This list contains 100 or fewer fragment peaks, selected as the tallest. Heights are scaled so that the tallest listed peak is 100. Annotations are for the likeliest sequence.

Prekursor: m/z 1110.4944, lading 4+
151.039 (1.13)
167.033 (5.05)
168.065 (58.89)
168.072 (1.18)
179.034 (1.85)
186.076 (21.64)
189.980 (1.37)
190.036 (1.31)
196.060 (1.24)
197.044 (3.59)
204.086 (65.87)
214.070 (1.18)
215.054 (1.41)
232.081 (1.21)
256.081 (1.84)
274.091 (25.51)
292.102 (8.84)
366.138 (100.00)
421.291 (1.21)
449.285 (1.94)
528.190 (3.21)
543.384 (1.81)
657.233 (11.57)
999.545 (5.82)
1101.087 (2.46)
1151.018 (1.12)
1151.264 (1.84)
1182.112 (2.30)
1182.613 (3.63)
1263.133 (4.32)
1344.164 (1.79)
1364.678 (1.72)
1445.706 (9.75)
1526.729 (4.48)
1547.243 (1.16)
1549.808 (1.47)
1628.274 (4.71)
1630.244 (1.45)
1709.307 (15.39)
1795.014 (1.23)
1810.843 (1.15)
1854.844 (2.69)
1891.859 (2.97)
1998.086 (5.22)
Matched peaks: nothing assigned
Best hit: no reliable match

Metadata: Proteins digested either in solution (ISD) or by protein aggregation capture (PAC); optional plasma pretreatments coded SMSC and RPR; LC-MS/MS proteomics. Recorded for this sample: material: plasma. Cleaved with trypsin. The data were collected using HCD fragmentation.